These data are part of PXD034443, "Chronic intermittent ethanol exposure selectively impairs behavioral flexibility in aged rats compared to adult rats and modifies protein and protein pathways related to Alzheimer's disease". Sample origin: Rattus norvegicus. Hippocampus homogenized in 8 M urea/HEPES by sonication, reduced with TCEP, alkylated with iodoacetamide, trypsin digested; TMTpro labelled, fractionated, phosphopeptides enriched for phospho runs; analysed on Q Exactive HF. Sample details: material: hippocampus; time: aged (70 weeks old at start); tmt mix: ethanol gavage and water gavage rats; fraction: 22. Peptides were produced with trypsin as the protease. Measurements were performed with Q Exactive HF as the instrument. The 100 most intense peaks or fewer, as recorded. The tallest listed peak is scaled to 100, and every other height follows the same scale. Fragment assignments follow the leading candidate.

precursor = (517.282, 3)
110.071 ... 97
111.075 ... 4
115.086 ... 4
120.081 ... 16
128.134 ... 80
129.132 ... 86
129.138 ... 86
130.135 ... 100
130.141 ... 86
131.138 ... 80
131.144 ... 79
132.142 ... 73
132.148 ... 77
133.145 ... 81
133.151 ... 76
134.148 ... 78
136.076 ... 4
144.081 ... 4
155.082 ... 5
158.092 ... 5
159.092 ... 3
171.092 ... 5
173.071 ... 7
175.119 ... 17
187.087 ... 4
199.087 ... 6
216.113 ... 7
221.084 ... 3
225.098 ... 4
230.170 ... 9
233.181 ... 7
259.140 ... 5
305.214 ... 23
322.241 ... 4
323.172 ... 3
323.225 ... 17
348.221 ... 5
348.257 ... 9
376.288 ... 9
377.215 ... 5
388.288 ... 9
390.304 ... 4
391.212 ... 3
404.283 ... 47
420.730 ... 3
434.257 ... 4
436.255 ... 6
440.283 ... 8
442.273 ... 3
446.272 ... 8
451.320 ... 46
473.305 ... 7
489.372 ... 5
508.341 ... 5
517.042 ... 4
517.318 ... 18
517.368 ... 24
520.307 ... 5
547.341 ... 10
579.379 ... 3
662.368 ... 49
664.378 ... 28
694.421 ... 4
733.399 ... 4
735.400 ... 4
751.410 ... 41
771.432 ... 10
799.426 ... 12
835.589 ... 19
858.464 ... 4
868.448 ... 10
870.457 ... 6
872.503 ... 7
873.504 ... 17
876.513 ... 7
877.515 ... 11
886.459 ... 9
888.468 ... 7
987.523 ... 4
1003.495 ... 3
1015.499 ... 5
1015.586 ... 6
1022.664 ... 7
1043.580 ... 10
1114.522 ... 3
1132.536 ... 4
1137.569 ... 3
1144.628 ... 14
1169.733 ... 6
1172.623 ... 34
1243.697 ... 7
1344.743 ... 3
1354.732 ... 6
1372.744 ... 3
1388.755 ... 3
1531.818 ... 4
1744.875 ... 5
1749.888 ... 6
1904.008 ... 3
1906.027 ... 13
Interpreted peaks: 175.12 [y1], 446.27 [y4], 664.38 [y6], 751.41 [y7], 888.47 [y8], 1003.50 [y9], 1132.54 [y10], 547.34 [b2], 662.37 [b3], 799.43 [b4], 886.46 [b5], 158.09 [y1-NH3], 259.14 [y2-NH3], 733.40 [y7-H2O], 870.46 [y8-H2O], 1114.52 [y10-H2O], 391.21 [b4-H2O²⁺], 868.45 [b5-H2O], 390.30 [a1], 771.43 [a4], 858.46 [a5], 110.07 [imm(H)], 120.08 [imm(F)], 305.21 [whole tag], 128.13 [reporter ion], 129.13 [reporter ion], 129.14 [reporter ion], 130.14 [reporter ion], 130.14 [reporter ion], 131.14 [reporter ion], 131.14 [reporter ion], 132.14 [reporter ion], 132.15 [reporter ion], 133.15 [reporter ion], 133.15 [reporter ion], 134.15 [reporter ion], 111.08 [imm(H) M+1]
Best match: [+304.2071]-LEDHSFAGLTR (99%)
Modified residues: a TMTpro tag on the N-terminus | Elemental formula: C62[13C]7H109N17[15N]2O21 | Monoisotopic mass: 1548.8221 Da | Explained intensity: 72% | Backbone bonds with an ion: 7 of 10 | Protein match: RCG46435, isoform CRA_a (Lrrn2, A6IC64) | Protein positions: 132-142 | Order not shown by the fragments: F6-A7, G8-T10